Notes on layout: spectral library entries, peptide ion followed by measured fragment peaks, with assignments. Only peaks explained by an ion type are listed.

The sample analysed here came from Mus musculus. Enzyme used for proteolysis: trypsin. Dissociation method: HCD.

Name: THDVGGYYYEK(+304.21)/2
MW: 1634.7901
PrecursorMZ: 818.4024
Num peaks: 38
136.075 9 immonium Y
211.119 9 a2
221.103 6 b2-H2O
239.114 100 b2
253.093 17 HD internal
278.113 3 GGY internal
305.213 4 intact tag
336.130 13 b3-H2O
352.161 4 HDV internal
354.140 88 b3
425.214 11 a4
451.320 35 y1
453.209 19 b4
492.216 2 b5-H2O
510.231 10 b5
549.242 3 b6-H2O
562.353 5 y2-H2O
567.252 12 b6
580.363 31 y2
702.319 13 a7
712.304 5 b7-H2O
730.315 19 b7
743.426 48 y3
767.878 15 y10(2+)
809.398 4 p-H2O(2+)
865.383 6 a8
875.367 2 b8-H2O
893.378 14 b8
906.489 47 y4
1056.442 7 b9
1069.553 16 y5
1126.574 26 y6
1165.592 3 y7-H2O
1183.595 74 y7
1185.483 6 b10
1282.665 31 y8
1379.675 2 y9-H2O
1397.693 53 y9
Probability correct: 99%

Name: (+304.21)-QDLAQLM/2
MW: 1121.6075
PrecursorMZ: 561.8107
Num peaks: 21
150.058 23 y1
200.103 14 AQ internal
214.155 4 QL-CO internal
242.150 2 QL internal
263.142 26 y2
305.214 1 intact tag
313.187 1 LAQ internal
373.190 4 y3-H2O
374.175 1 y3-NH3
391.201 1 y3
433.273 8 b1
548.300 72 b2
633.389 4 a3
661.384 68 b3
704.427 5 a4
714.409 1 b4-H2O
732.421 69 b4
832.485 11 a5
860.479 100 b5
956.535 1 b6-NH3
973.562 3 b6
Probability correct: 99%

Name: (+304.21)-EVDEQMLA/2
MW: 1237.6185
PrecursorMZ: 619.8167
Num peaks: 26
203.139 13 y2
215.103 2 VD internal
217.082 1 DE-CO internal
217.137 7 ML-CO internal
240.098 7 EQ-H2O internal
245.077 13 DE internal
245.132 4 ML internal
258.108 4 EQ internal
334.179 1 y3
344.145 2 VDE internal
355.125 2 DEQ-H2O internal
373.135 3 DEQ internal
434.257 15 b1
444.226 1 y4-H2O
515.315 3 b2-H2O
533.325 26 b2
630.341 2 b3-H2O
648.352 47 b3
749.400 2 a4
777.394 29 b4
877.458 9 a5
887.443 2 b5-H2O
905.451 100 b5
1008.499 5 a6
1019.467 2 b6-NH3
1036.493 35 b6
Probability correct: 99%